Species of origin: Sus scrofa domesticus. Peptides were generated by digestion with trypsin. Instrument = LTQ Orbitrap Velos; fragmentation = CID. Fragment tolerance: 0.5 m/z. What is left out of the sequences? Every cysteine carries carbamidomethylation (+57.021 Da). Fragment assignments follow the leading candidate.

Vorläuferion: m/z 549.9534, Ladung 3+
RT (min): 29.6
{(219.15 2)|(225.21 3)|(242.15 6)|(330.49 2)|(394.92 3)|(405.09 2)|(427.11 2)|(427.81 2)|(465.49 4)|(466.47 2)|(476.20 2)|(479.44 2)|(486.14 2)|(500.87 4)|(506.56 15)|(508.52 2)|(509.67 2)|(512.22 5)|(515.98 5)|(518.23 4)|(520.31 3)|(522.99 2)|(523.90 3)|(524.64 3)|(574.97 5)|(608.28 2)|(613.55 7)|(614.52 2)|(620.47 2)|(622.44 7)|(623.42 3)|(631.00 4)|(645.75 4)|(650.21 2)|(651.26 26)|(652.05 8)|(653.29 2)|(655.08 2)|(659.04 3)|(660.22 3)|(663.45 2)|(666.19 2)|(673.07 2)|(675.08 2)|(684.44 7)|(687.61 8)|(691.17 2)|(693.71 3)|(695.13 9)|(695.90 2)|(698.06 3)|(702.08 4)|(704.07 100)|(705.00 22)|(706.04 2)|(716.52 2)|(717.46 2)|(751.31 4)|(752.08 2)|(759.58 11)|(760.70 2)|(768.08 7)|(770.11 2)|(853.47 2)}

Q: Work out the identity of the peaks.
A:
ion	m/z
y6	716.52
y10^2+	622.44
y11^2+ +Y	704.07
y12^2+ +Q	768.08
b2 +LQ	242.15
b8^2+	523.90
y11-H2O^2+	695.13

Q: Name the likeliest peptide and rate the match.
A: LQYFKDHNNEIVK, probability 99%

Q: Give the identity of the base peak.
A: m/z: 704.07 | Ion: y11^2+ | Description: the last 11 residues (YFKDHNNEIVK), charge 2+

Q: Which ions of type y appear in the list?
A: y6, y10, y11 and y12.

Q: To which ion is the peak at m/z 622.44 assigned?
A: m/z 622.44 corresponds to y10^2+, i.e. the last 10 residues (FKDHNNEIVK), charge 2+.

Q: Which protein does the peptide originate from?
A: IQ motif containing GTPase activating protein 2 (IQGAP2, A0A8D2A983), residues 744 to 756; number of other genes with the same peptide: 6.